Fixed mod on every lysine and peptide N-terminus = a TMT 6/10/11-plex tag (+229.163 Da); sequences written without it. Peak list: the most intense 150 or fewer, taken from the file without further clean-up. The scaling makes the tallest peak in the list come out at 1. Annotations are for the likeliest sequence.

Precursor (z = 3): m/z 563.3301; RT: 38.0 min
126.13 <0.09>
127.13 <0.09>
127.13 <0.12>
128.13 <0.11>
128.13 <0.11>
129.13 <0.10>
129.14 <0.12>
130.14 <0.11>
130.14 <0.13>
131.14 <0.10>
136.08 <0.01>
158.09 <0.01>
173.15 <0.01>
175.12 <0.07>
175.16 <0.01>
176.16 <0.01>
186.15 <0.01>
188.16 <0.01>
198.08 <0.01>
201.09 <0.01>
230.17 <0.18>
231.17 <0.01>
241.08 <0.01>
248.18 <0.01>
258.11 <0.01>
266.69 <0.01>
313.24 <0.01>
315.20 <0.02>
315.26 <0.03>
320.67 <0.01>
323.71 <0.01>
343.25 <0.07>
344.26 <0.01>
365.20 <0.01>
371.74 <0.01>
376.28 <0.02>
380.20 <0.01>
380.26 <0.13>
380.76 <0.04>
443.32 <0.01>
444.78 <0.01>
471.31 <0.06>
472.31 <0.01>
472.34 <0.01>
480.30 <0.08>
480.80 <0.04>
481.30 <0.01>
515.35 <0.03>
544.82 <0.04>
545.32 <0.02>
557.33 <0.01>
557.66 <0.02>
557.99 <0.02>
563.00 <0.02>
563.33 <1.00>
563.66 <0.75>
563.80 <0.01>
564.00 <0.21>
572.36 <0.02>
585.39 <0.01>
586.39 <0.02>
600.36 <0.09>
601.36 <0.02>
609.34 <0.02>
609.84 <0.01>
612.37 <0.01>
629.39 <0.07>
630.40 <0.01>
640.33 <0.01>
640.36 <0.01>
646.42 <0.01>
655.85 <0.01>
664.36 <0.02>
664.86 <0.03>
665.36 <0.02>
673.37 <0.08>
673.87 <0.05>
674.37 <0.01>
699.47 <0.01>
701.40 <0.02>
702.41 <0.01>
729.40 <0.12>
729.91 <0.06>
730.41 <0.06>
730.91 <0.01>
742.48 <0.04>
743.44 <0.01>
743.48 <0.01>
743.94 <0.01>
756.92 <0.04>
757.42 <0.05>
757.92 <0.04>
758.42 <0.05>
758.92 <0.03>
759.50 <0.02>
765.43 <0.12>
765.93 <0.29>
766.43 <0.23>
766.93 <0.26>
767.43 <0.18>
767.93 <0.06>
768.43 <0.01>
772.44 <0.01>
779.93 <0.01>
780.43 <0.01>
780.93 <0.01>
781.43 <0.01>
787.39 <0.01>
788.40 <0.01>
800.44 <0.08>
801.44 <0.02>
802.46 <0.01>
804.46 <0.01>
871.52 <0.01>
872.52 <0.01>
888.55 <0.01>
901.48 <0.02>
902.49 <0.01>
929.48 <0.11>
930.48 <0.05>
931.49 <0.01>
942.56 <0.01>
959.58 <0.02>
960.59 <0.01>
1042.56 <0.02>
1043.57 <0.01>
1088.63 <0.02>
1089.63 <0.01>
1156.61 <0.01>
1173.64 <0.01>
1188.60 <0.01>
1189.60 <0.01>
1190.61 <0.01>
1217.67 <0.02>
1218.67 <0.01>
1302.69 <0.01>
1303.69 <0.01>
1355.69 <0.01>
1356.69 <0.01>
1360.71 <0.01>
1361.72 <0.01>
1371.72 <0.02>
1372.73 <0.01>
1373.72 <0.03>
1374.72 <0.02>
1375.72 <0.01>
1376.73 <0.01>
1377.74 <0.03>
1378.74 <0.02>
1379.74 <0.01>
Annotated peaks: 175.12: y1 +R, 266.69: y2(2+) +K, 646.42: y3 +N, 323.71: y3(2+), 759.50: y4 +L, 380.26: y4(2+), 888.55: y5 +E, 444.78: y5(2+), 959.58: y6 +A, 480.30: y6(2+), 1088.63: y7 +E, 544.82: y7(2+), 1217.67: y8 +E, 609.34: y8(2+), 673.37: y9(2+) +Q, 343.25: b1 +L, 471.31: b2 +Q, 600.36: b3 +E, 729.40: b4 +E, 800.44: b5 +A, 929.48: b6 +E, 1042.56: b7 +L, 1156.61: b8 +N, 158.09: y1-17, 515.35: y2-17, 629.39: y3-17, 315.20: y3-17(2+), 742.48: y4-17, 371.74: y4-17(2+), 871.52: y5-17, 942.56: y6-17, 664.36: y9-18(2+), 664.86: y9-17(2+), 315.26: a1, 443.32: a2, 572.36: a3, 701.40: a4, 772.44: a5, 901.48: a6, 557.33: precursor-18(3+), 557.66: precursor-17(3+), 563.33: precursor(3+), 201.09: int EA, 258.11: int QE, 472.31: int NK, 585.39: int LNK, 230.17: cleaved tag, 126.13: reporter ion, 127.13: reporter ion, 127.13: reporter ion, 128.13: reporter ion, 128.13: reporter ion, 129.13: reporter ion, 129.14: reporter ion, 130.14: reporter ion, 130.14: reporter ion, 131.14: reporter ion, 231.17: cleaved tag M+1, 344.26: b1 M+1, 380.76: y4(2+) M+1, 480.80: y6(2+) M+1, 481.30: y6(2+) M+2, 545.32: y7(2+) M+1, 557.99: precursor-17(3+) M+1, 563.66: precursor(3+) M+1, 564.00: precursor(3+) M+2, 601.36: b3 M+1, 609.84: y8(2+) M+1, 630.40: y3-17 M+1, 665.36: y9-17(2+) M+1, 673.87: y9(2+) M+1, 674.37: y9(2+) M+2, 702.41: a4 M+1, 730.41: b4 M+1, 743.48: y4-17 M+1, 801.44: b5 M+1, 872.52: y5-17 M+1, 902.49: a6 M+1, 930.48: b6 M+1, 931.49: b6 M+2, 960.59: y6 M+1, 1043.57: b7 M+1, 1089.63: y7 M+1, 1218.67: y8 M+1
Candidate: LQEEAELNKR
Est. probability: 99%
Mods: only the fixed ones
Theoretical neutral mass: 1686.9670 Da
Share of listed intensity explained: 73%
Bond coverage: 9 of 9
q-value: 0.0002
Observed mass: 1686.968 Da
Residues whose order the peaks leave open: none

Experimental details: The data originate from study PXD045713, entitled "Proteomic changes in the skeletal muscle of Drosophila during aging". Source species: Drosophila melanogaster. Recorded for this sample: run type: fraction series; strain: w1118; material: thorax (skeletal muscle), male; mixed conditions: age 1 week and 8 weeks; fraction: 9. The peptides result from digestion with trypsin. Peptides were fragmented with HCD and the spectra were recorded on Orbitrap Fusion.